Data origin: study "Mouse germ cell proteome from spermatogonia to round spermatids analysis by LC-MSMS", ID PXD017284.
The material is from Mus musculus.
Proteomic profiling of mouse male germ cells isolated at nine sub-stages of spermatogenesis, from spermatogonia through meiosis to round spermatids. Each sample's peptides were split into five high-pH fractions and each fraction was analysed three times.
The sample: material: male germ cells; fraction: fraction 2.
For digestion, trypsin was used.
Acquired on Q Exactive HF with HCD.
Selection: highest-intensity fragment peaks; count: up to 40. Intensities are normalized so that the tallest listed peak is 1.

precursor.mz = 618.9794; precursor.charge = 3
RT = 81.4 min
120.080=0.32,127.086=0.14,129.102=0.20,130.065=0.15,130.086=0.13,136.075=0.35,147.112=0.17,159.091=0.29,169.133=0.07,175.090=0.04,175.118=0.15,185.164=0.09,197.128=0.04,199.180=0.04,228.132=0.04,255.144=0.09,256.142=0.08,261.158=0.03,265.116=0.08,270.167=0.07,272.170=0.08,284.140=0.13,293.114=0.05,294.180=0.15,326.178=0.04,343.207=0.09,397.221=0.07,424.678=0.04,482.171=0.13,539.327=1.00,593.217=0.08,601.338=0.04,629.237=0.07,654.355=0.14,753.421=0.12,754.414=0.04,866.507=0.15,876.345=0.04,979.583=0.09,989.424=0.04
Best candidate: YEDANPWLLVDPVAPR
Confidence: 99%
Formula: C86H127N21O25
Calculated mass: 1853.9312 Da
Share of listed intensity explained: 65%
Backbone bonds with an ion: 10 of 15
Species: Mus musculus
Observed mass: 1853.916 Da
Peaks accounted for: {"y5": 539.33, "immonium Y": 136.08, "immonium W": 159.09, "y8": 866.51, "y1": 175.12, "y6": 654.36, "internal-PW": 284.14, "y7": 753.42, "y3": 343.21, "y2-NH3": 255.14, "y9": 979.58, "a2": 265.12, "y2": 272.17, "internal-PW-CO": 256.14, "b5": 593.22, "internal-PV-CO": 169.13, "y5(2+)": 270.17, "internal-PWL": 397.22, "b2": 293.11, "internal-PV": 197.13, "y3-NH3": 326.18, "b7": 876.35, "b8": 989.42}